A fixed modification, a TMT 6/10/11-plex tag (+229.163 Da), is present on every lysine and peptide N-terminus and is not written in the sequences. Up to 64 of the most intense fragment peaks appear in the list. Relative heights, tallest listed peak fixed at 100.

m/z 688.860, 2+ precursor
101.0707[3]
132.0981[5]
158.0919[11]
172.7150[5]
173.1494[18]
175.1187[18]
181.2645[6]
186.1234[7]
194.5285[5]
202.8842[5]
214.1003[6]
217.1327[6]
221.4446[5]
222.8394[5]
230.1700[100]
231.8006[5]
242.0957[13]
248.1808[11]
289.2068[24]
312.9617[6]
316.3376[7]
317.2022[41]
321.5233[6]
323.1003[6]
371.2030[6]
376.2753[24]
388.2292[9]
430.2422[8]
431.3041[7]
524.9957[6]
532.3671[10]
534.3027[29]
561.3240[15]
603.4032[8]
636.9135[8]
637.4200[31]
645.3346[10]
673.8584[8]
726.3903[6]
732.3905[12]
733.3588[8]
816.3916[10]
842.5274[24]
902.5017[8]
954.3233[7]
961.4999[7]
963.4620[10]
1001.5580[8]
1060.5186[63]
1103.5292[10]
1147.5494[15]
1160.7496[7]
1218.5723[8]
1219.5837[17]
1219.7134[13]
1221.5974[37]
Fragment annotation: 175.1187 y(1) +R, 388.2292 y(3) +NV, 645.3346 y(5) +QE, 816.3916 y(7) +GN, 963.4620 y(8) +F, 1060.5186 y(9) +P, 317.2022 b(1) +S, 561.3240 b(3) +PF, 732.3905 b(5) +GN, 1103.5292 b(8) +QEN, 158.0919 y(1)-NH3, 371.2030 y(3)-NH3, 289.2068 a(1), 101.0707 immonium Q, 230.1700 whole tag
Candidate: SPFGNQENVR (99%)
Share of listed intensity explained: 44%
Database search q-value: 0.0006
From protein: Dedicator of cytokinesis 6 (DOCK6, A0A8I3P0W4)
Residues: 1379-1388
Protein's organism: Canis lupus
Residues whose order the peaks leave open: G4-N5, Q6-E7

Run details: Species of origin: Canis lupus familiaris. Sample details: strain: MDCK-II. Peptides were produced with trypsin as the protease. Instrument | Orbitrap Fusion Lumos.